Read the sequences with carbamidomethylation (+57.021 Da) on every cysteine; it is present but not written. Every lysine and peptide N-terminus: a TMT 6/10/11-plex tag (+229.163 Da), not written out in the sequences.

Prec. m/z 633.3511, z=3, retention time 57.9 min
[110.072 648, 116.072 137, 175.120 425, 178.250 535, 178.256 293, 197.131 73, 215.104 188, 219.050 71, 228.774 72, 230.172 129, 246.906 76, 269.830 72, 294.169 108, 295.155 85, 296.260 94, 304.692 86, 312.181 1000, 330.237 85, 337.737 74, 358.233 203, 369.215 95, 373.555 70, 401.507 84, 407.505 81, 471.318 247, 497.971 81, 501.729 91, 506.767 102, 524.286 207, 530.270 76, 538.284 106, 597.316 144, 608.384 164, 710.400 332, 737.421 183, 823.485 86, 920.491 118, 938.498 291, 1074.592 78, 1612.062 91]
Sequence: QIHESNHLLGIDHR
Est. probability: 99%
Calculated mass: 1897.0121 Da; Precursor mass error: +10.2 ppm; Share of listed intensity explained: 64%; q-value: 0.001; Source protein: Chromosome segregation ATPase-like protein (Dhaf_2035, B8FRF7)
Interpreted peaks: 110.072 = imm(H) | 175.120 = y1 | 230.172 = whole tag | 294.169 = y2-H2O | 295.155 = y2-NH3 | 304.692 = b3²⁺ | 312.181 = y2 | 330.237 = a1 | 358.233 = b1 | 369.215 = b4²⁺ | 471.318 = b2 | 538.284 = b7²⁺ | 597.316 = y5 | 608.384 = b3 | 710.400 = y6 | 737.421 = b4 | 823.485 = y7 | 920.491 = b6-H2O | 938.498 = b6 | 1074.592 = y9

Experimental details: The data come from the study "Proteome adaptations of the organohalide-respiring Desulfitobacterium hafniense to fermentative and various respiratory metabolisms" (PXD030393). The sample comes from Desulfitobacterium hafniense DCB-2. Sample conditions: strain: DCB-2; material: cells; extract: OFF-Gel peptide fraction; fraction: 08. Proteins were cut into peptides with trypsin. Spectra were acquired by HCD fragmentation; the instrument was Orbitrap Fusion Lumos.